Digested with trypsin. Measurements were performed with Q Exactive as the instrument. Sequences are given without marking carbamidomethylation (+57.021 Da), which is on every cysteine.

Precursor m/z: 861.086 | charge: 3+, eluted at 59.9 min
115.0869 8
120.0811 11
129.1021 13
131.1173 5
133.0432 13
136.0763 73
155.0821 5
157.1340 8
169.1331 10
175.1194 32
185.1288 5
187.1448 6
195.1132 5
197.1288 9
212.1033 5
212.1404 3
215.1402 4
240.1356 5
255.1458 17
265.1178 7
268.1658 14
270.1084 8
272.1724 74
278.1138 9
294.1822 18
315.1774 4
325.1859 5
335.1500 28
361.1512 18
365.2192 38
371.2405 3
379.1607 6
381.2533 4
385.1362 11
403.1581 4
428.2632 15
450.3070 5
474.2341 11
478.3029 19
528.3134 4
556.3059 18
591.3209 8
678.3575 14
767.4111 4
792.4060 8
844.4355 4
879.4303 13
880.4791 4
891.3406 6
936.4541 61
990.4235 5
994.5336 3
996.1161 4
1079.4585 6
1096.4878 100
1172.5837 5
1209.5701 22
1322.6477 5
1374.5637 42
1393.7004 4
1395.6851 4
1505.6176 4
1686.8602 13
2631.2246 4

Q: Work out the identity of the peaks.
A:
- 175.1194: y1
- 272.1724: y2
- 371.2405: y3
- 428.2632: y4
- 591.3209: y5
- 678.3575: y6
- 792.4060: y7
- 879.4303: y8
- 936.4541: y9
- 1096.4878: y10
- 1209.5701: y11
- 1322.6477: y12
- 1393.7004: y13
- 1686.8602: y16
- 278.1138: b3
- 379.1607: b4
- 255.1458: y2-NH3
- 1079.4585: y10-NH3
- 361.1512: b4-H2O
- 474.2341: b5-H2O
- 157.1340: int. AI-CO
- 169.1331: int. PV-CO
- 185.1288: int. AI
- 187.1448: int. TI-CO
- 195.1132: int. PP
- 197.1288: int. PV
- 212.1033: int. NP
- 215.1402: int. TI
- 265.1178: int. YT
- 268.1658: int. PVA
- 294.1822: int. PPV
- 365.2192: int. PPVA
- 381.2533: int. PVAI
- 478.3029: int. PPVAI
- 133.0432: C(cam) immonium
- 136.0763: Y immonium

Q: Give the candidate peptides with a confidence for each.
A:
1. GGYTIDSSNPPVAIICGSNSYGVPR	99%

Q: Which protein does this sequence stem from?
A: Fibronectin type-III domain-containing protein (HMPREF9195_00674, A0AA87NW58, Treponema medium), residues 631 to 655 (not unique: other genes encoding it, 1).

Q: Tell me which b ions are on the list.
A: b3 and b4.

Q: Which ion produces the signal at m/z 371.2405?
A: The ion at m/z 371.2405 is y3, corresponding to the last 3 residues (VPR), charge 1+.

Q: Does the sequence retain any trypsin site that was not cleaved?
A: It has none.